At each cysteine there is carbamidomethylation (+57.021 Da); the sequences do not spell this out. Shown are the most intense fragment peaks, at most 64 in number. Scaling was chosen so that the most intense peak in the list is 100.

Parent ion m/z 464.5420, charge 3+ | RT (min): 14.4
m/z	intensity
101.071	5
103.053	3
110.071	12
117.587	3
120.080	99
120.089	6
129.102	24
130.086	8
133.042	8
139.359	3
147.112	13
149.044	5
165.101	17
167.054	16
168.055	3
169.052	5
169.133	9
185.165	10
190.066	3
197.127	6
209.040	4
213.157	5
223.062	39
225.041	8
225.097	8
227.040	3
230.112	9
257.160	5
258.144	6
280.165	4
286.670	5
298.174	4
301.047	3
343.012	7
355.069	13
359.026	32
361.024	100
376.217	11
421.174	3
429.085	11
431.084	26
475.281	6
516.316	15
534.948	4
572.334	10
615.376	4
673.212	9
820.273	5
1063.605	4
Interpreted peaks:
y1 +K	147.11
y3 +TQ	376.22
y4 +V	475.28
y5 +P	572.33
y5(2+)	286.67
b7	820.27
y1-H2O	129.10
y1-NH3	130.09
y2-H2O	257.16
y2-NH3	258.14
internal PVT	298.17
imm Q	101.07
imm H	110.07
imm F	120.08
imm C(cam)	133.04
Peptide call: FCSHCGAPVTQK
Confidence in the match: very likely
Modifications: only the fixed ones
Formula: C58H90N18O18S2
Calculated monoisotopic mass: 1390.6122 Da
Precursor error: -5.8 ppm
Share of listed intensity explained: 36%
Bond coverage: 4 of 11
Neutral mass: 1390.604 Da

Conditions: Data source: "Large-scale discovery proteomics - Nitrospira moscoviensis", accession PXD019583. The biological source of the sample is Nitrospira moscoviensis. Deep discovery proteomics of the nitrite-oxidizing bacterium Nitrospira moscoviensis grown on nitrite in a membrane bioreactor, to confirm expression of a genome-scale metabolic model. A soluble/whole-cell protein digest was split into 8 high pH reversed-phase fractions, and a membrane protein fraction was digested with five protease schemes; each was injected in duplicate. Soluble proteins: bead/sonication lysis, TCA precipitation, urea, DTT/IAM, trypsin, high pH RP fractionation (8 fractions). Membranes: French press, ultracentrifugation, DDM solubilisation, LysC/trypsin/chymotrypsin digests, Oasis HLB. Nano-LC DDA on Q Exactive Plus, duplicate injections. Experimental condition: run type: fraction series; strain: M-1; genome: NZ_CP011801.1; material: cells; medium: NOB mineral salts medium with nitrite; setting: membrane bioreactor, steady state; extract: soluble protein fraction, high pH reversed-phase fractionated; fraction: high pH fraction 4. Protease: trypsin.